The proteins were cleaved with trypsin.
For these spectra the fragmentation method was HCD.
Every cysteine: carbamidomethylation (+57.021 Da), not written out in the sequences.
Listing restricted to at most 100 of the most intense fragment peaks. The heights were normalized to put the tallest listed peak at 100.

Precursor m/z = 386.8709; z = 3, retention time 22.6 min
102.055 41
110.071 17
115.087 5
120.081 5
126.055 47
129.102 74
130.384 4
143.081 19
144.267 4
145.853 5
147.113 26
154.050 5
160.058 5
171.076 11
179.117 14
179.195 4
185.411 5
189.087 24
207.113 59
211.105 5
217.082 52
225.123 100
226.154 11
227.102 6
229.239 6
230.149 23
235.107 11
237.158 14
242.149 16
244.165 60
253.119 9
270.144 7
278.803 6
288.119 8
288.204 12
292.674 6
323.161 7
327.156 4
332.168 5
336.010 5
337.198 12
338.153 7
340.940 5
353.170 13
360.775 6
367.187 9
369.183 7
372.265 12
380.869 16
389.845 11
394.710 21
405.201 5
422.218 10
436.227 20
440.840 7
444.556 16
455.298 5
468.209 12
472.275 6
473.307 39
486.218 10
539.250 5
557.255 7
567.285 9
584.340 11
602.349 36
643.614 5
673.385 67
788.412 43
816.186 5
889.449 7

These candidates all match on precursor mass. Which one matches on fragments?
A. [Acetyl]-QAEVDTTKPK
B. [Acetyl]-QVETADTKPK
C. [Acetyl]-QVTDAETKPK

C ([Acetyl]-QVTDAETKPK). b and y ions matched to peaks: 6 for A, 8 for B and 13 for C.

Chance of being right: 99%
Identified fragments: 147.113 (y1), 244.165 (y2), 473.307 (y4), 237.158 (y4^2), 602.349 (y5), 673.385 (y6), 337.198 (y6^2), 788.412 (y7), 394.710 (y7^2), 171.076 (b1), 270.144 (b2), 486.218 (b4), 557.255 (b5), 129.102 (y1-18), 226.154 (y2-18), 455.298 (y4-18), 584.340 (y5-18), 292.674 (y5-18^2), 436.227 (y8-18^2), 253.119 (b2-17), 468.209 (b4-18), 539.250 (b5-18), 143.081 (a1), 242.149 (a2), 380.869 (parent-18^3), 189.087 (internal TD-28), 217.082 (internal TD), 230.149 (internal TK), 288.119 (internal TDA), 102.055 (immonium E)